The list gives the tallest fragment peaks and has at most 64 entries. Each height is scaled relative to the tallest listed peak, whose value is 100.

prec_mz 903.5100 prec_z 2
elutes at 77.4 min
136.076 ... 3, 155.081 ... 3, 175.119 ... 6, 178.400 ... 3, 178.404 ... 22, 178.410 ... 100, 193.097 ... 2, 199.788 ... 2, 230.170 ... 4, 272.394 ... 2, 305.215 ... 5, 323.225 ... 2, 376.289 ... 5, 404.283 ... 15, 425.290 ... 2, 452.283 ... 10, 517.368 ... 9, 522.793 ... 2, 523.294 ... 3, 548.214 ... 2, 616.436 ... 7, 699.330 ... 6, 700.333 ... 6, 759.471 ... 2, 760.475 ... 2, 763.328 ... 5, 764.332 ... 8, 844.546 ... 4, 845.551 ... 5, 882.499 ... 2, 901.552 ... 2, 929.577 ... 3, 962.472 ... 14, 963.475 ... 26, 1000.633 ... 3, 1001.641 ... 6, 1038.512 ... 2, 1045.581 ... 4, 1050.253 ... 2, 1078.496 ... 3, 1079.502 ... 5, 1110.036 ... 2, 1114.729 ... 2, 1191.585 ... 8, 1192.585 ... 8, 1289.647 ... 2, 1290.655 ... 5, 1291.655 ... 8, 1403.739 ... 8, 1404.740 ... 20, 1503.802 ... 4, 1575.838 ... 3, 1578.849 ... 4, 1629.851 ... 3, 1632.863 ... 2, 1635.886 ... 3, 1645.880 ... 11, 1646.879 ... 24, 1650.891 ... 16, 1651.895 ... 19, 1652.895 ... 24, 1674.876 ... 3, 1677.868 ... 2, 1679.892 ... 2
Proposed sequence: [+304.2071]-VLVLDGVIQC[+57.0215]TER (very likely, 90%)
Mods: a TMTpro tag on the N-terminus and carbamidomethylation on C10 | Calculated monoisotopic mass: 1805.0042 Da | Precursor mass error: +0.7 ppm | Matched intensity: 15% | Cleavages seen: 6 of 12 | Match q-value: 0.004 | Precursor neutral mass: 1805.005 Da | Specificity: one end was not made by the enzyme | Order taken from the database: L4-D5, G6-V7, I8-E12
Annotated peaks:
mz,ion
175.119,y1
305.215,intact tag
376.289,a1
404.283,b1
517.368,b2
548.214,y4-NH3
616.436,b3
844.546,b5
845.551,b5 M+1
962.472,y8
1000.633,b7
1289.647,y11

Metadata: The sample analysed here came from Homo sapiens. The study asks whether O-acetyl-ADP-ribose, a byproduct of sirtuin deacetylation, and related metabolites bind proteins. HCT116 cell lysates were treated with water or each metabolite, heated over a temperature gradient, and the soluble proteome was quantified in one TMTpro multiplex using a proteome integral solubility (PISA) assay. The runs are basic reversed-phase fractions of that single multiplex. Digestion protease: trypsin. Which instrument and fragmentation? Orbitrap Fusion Lumos and HCD.